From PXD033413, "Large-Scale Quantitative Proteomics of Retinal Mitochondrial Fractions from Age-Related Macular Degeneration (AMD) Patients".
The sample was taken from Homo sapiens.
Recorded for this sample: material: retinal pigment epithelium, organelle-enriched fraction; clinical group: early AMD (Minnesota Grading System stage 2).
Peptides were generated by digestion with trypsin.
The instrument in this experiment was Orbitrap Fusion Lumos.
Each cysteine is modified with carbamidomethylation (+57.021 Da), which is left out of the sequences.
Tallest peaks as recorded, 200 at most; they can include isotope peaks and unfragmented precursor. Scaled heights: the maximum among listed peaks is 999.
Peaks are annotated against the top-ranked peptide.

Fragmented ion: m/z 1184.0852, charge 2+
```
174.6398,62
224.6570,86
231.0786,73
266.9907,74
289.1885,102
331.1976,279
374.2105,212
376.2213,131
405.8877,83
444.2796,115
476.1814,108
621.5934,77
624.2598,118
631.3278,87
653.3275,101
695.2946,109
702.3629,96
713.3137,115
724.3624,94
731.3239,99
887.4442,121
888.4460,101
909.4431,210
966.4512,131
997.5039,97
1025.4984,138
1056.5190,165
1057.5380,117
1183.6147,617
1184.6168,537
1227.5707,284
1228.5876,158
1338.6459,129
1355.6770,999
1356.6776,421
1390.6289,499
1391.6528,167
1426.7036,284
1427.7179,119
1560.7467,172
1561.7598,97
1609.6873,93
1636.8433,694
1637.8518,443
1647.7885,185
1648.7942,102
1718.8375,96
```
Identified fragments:
y3 331.1976
y4 444.2796
y6 702.3629
y8 887.4442
y10 1057.5380
y13 1355.6770
y14 1426.7036
y16 1636.8433
b8 731.3239
y13-NH3 1338.6459
b8-H2O 713.3137
b18-H2O 1647.7885
y8 M+1 888.4460
y13 M+1 1356.6776
y14 M+1 1427.7179
y16 M+1 1637.8518
b18-H2O M+1 1648.7942
Peptide call: TLDEGGSAPLAPSNGLGQEELPSK
Certainty: 0.90
Modifications: none; Elemental formula: C100H163N27O39; Monoisotopic mass: 2366.1601 Da; Explained intensity: 47%; Peptide ends: one end was not made by the enzyme; Order taken from the database: T1-A8, P9-L10, P12-N14, G15-L16, G17-Q18, P22-K24